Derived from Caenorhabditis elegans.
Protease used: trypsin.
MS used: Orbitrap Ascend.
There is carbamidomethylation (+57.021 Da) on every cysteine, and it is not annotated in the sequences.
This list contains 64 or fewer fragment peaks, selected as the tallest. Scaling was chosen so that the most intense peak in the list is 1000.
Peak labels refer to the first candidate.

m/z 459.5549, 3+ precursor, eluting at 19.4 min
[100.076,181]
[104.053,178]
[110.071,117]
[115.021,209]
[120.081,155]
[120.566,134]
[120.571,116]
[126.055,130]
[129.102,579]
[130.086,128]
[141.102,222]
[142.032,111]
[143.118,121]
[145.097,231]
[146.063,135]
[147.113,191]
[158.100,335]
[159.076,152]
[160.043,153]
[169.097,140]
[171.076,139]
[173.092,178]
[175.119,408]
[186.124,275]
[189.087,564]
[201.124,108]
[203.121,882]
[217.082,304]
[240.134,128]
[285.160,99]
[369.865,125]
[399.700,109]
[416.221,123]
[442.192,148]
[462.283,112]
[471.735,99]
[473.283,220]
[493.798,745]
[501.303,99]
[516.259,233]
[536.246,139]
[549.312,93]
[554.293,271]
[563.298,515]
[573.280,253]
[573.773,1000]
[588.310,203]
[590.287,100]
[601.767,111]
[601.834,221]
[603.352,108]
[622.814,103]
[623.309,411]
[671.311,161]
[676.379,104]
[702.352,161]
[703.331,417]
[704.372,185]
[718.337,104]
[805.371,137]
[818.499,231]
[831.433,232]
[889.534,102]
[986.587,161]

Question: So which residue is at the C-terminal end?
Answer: Arginine [R].

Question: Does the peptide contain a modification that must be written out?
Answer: Yes, this peptide carries deamidation on N7.

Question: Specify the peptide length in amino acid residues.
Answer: Number of residues: 12.

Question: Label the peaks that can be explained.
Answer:
- 104.05: imm(M)
- 175.12: y1
- 203.12: a2
- 416.22: y7^2
- 471.74: y8-18^2
- 473.28: y4
- 516.26: y9^2
- 573.77: y10^2
- 588.31: y5
- 601.77: b11^2
- 623.31: y11^2
- 703.33: y6
- 831.43: y7

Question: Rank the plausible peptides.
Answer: MVDAEKN(deam)DANIR, 99%